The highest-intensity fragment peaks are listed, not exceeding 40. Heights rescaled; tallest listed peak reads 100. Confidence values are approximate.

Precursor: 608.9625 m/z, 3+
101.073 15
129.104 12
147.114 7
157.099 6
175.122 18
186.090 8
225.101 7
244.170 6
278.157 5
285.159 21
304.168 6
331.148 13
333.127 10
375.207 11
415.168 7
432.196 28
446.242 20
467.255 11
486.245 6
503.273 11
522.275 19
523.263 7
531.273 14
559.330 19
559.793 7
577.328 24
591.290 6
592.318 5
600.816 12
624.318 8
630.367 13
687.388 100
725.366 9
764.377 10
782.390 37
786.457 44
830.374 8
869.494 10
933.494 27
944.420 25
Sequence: DIRDEGSGNVGTTNSFR
Match probability: 0.90
Molecular formula: C73H117N25O30 | Precursor mass error: +14.2 ppm | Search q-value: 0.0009
Marked peaks:
101.073 15 none
129.104 12 none
147.114 7 none
157.099 6 none
175.122 18 y1
186.090 8 none
225.101 7 none
244.170 6 none
278.157 5 none
285.159 21 none
304.168 6 none
331.148 13 none
333.127 10 none
375.207 11 none
415.168 7 none
432.196 28 none
446.242 20 none
467.255 11 none
486.245 6 none
503.273 11 none
522.275 19 none
523.263 7 none
531.273 14 none
559.330 19 none
559.793 7 none
577.328 24 none
591.290 6 none
592.318 5 none
600.816 12 none
624.318 8 y5
630.367 13 none
687.388 100 none
725.366 9 y6
764.377 10 y7-H2O
782.390 37 y7
786.457 44 none
830.374 8 b8
869.494 10 none
933.494 27 none
944.420 25 b9

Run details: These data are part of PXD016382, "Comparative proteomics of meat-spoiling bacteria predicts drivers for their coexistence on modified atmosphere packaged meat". Sample conditions: material: bacterial cells; medium: meat simulation medium; time: exponential growth phase. The digestion used trypsin. Setup: Q Exactive HF-X, HCD.